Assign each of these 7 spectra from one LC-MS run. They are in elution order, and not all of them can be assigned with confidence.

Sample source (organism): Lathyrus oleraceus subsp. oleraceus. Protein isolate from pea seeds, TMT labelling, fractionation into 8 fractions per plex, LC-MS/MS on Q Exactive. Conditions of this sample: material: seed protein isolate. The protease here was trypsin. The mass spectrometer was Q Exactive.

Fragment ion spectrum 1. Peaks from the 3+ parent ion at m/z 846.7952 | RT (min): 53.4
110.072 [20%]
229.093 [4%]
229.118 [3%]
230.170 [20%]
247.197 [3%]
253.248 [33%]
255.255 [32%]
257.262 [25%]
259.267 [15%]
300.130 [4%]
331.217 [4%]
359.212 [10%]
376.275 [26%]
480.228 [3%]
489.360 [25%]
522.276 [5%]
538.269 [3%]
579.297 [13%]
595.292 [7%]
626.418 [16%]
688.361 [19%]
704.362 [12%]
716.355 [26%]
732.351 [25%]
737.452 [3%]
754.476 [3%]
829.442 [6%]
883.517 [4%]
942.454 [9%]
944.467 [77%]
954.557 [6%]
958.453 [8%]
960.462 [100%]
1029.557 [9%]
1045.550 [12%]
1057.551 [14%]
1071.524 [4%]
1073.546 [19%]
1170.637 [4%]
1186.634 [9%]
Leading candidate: unidentified

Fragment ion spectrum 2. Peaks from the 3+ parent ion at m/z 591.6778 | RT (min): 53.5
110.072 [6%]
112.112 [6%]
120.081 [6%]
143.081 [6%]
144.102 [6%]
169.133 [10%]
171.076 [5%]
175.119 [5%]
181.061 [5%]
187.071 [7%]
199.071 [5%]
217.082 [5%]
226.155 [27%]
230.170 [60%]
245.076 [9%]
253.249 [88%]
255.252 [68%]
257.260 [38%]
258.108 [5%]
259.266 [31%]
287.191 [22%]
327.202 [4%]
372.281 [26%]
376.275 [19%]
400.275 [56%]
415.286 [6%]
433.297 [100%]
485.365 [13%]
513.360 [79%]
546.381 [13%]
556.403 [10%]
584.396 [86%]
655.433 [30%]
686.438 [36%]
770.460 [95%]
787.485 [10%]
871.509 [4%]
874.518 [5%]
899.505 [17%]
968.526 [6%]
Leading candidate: [+229.1629]-GILAADESTGT[-18.0106]IGK[+229.1629]
Match probability: 85%
Competing matches: none close
Mods: a TMT 6/10/11-plex tag on the N-terminus, dehydration on T11 and a TMT 6/10/11-plex tag on K14 | Bonds covered: 12 of 13 | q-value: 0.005 | Order not shown by the fragments: G10-T11
Peak annotations: internal AA at 143.081; internal AD at 187.071; internal ES-H2O at 199.071; internal ES at 217.082; whole tag at 230.170; internal DE at 245.076; internal AAD at 258.108; b_1 at 287.191; a_2 at 372.281; y_1 at 376.275; b_2 at 400.275; y_2-H2O at 415.286; y_2 at 433.297; a_3 at 485.365; b_3 at 513.360; y_3 at 546.381; a_4 at 556.403; b_4 at 584.396; b_5 at 655.433; y_5 at 686.438; b_6 at 770.460; y_6 at 787.485; a_7 at 871.509; y_7 at 874.518; b_7 at 899.505; b_8-H2O at 968.526

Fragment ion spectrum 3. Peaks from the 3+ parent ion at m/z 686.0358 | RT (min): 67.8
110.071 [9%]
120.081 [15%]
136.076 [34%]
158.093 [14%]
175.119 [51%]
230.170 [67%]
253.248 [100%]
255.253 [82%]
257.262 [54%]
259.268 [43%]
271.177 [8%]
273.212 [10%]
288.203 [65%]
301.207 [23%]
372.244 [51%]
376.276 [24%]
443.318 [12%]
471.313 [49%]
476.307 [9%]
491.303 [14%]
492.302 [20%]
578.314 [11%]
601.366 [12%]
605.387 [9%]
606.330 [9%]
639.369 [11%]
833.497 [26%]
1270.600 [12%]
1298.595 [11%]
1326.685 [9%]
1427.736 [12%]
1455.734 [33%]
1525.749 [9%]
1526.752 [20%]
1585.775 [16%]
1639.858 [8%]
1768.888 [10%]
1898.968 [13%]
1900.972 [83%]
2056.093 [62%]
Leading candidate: [+229.1629]-AAVPSGASTGIYEALELR plus a sodium ion in place of a proton (+21.982 Da), site not determined
Match probability: 40%
Competing matches: none close
Peak annotations: imm. Y at 136.076; y_1-NH3 at 158.093; y_1 at 175.119; whole tag at 230.170; y_2-NH3 at 271.177; a_1 at 273.212; y_2 at 288.203; b_1 at 301.207; b_2 at 372.244; a_3 at 443.318; b_3 at 471.313; y_5 at 601.366; a_13 at 1427.736; b_13 at 1455.734; y_15 at 1585.775; b_15 at 1639.858; b_16 at 1768.888; prec at 2056.093

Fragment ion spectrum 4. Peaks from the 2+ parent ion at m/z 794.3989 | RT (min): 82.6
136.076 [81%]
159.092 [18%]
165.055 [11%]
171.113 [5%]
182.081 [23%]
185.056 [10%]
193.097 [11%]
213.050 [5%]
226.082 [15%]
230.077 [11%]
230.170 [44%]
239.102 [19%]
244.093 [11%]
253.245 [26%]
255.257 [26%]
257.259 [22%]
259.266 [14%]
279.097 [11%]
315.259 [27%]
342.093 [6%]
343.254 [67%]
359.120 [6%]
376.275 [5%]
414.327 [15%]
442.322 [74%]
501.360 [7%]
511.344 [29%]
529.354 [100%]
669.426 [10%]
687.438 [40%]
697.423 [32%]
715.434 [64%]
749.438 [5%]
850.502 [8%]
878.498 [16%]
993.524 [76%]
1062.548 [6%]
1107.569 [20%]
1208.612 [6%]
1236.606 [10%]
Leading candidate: [+229.1629]-LVSWYDNELGY
Match probability: 99%
Competing matches: none close
Mods: a TMT 6/10/11-plex tag on the N-terminus | Bonds covered: 10 of 10 | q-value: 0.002 | Order not shown by the fragments: none
Peak annotations: imm. Y at 136.076; imm. W at 159.092; internal LG at 171.113; y_1 at 182.081; internal NE-H2O at 226.082; internal DN at 230.077; whole tag at 230.170; y_2 at 239.102; internal NE at 244.093; internal YD at 279.097; a_1 at 315.259; b_1 at 343.254; internal DNE at 359.120; a_2 at 414.327; b_2 at 442.322; a_3 at 501.360; b_3-H2O at 511.344; b_3 at 529.354; a_4 at 687.438; b_4-H2O at 697.423; b_4 at 715.434; a_5 at 850.502; b_5 at 878.498; b_6 at 993.524; b_7 at 1107.569; a_8 at 1208.612; b_8 at 1236.606

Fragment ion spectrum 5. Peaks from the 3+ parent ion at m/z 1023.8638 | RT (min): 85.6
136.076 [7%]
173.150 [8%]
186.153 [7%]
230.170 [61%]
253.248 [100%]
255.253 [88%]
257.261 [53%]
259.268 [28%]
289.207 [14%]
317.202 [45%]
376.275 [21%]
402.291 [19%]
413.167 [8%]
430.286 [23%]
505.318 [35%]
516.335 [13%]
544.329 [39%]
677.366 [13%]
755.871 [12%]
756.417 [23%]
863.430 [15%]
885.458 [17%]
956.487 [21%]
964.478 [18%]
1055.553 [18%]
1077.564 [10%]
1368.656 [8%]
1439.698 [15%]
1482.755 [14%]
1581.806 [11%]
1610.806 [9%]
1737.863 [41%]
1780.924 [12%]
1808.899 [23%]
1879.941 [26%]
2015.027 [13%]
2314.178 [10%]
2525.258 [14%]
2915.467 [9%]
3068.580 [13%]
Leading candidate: no peptide assigned

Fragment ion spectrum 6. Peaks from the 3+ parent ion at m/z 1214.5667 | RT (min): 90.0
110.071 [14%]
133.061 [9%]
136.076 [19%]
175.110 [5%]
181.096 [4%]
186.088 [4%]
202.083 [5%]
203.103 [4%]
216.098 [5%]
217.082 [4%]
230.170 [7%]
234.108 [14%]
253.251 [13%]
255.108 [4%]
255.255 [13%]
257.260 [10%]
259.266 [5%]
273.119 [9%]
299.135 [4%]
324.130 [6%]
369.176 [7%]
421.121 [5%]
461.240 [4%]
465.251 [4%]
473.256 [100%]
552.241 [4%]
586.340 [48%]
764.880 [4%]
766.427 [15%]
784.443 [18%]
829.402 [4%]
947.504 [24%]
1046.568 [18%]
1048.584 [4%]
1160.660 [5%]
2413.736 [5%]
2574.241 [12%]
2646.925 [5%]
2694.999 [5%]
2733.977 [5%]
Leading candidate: [+229.1629]-GADIPTYVIGVNEQDYGHEVADIISNASC[+45.9877]TTN
Match probability: 60%
Competing matches: none close
Peak annotations: imm. H at 110.071; y_1 at 133.061; imm. Y at 136.076; internal TT-CO at 175.110; internal NA at 186.088; internal SN at 202.083; internal TT at 203.103; y_2-H2O at 216.098; y_2-NH3 at 217.082; whole tag at 230.170; y_2 at 234.108; internal SNA-H2O at 255.108; internal SNA at 273.119; internal GHE at 324.130; internal PTYV at 461.240; b_3 at 473.256; b_4 at 586.340; b_6-H2O at 766.427; b_6 at 784.443; b_7 at 947.504; b_8 at 1046.568

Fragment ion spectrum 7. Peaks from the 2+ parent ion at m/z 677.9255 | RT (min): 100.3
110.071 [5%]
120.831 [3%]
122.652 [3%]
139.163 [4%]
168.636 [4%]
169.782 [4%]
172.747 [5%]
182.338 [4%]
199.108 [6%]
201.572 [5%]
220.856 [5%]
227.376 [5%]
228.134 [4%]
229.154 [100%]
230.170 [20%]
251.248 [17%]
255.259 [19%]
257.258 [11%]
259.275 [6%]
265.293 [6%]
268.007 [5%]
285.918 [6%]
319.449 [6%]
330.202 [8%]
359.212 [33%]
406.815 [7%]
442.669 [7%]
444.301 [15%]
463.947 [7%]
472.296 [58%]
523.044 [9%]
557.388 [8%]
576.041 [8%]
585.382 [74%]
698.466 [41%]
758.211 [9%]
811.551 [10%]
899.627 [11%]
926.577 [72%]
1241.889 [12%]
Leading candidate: [+229.1629]-ELLLLDVTPL
Match probability: 99%
Competing matches: none close
Mods: a TMT 6/10/11-plex tag on the N-terminus | Bonds covered: 8 of 9 | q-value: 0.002 | Order not shown by the fragments: P9-L10
Peak annotations: internal TP at 199.108; y_2 at 229.154; whole tag at 230.170; y_3 at 330.202; b_1 at 359.212; a_2 at 444.301; b_2 at 472.296; a_3 at 557.388; b_3 at 585.382; b_4 at 698.466; b_5 at 811.551; b_6 at 926.577